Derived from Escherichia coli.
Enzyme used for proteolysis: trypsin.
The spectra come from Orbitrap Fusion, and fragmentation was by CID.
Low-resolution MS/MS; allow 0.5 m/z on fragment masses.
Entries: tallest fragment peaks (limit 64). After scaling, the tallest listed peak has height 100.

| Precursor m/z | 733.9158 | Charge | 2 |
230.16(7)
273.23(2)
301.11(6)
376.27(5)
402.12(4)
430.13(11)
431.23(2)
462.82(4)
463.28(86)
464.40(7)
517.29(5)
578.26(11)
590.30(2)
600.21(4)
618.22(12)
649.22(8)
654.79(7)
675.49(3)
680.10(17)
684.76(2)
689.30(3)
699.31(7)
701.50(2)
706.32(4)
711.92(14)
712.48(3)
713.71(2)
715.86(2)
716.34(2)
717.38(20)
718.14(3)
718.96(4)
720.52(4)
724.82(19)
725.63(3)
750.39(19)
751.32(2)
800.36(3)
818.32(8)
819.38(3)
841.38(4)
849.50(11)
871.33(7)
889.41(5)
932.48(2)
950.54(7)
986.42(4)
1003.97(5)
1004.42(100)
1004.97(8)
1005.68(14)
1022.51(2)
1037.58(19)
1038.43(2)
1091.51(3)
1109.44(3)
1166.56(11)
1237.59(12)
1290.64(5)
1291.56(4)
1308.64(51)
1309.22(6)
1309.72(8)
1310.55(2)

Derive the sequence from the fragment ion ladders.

The precursor ion at m/z 733.9158 carries charge 2+, so its neutral mass is 1465.817 Da.

For the y series, read from the C-terminus and start from water plus a proton (19.018):
y1 376.27: +357.25 = K(+229.16)
y2 463.28: +87.01 = S
y3 578.26: +114.98 = D
y4 649.22: +70.96 = A
y5 750.39: +101.17 = T
y6 849.50: +99.11 = V
y7 950.54: +101.04 = T
y8 1037.58: +87.04 = S
y9 1166.56: +128.98 = E
Intact peptide (MH+) less the final y ion: 300.26 = A with the terminal +229.16

b series, read from the N-terminus, starting from a proton (1.007):
b1 301.11: +300.10 = A with the terminal +229.16
b2 430.13: +129.02 = E
b3 517.29: +87.16 = S
b4 618.22: +100.93 = T
b5 717.38: +99.16 = V
b6 818.32: +100.94 = T
b7 889.41: +71.09 = A
b8 1004.42: +115.01 = D
b9 1091.51: +87.09 = S
(MH+ - H2O) less the final b ion: 357.30 = K(+229.16)

The spectrum matches [+229.1629]-AESTVTADSK[+229.1629], whose calculated mass is 1465.803 Da.

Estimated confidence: very high, 99%
Matched peaks: 273.23 (a1), 301.11 (b1), 376.27 (y1), 430.13 (b2), 431.23 (b2 iso1), 463.28 (y2), 464.40 (y2 iso1), 517.29 (b3), 578.26 (y3), 590.30 (a4), 600.21 (b4-H2O), 618.22 (b4), 649.22 (y4), 699.31 (b5-H2O), 717.38 (b5), 724.82 (p-H2O++), 750.39 (y5), 751.32 (y5 iso1), 800.36 (b6-H2O), 818.32 (b6), 819.38 (b6 iso1), 849.50 (y6), 889.41 (b7), 932.48 (y7-H2O), 950.54 (y7), 986.42 (b8-H2O), 1004.42 (b8), 1037.58 (y8), 1038.43 (y8 iso1), 1091.51 (b9), 1166.56 (y9)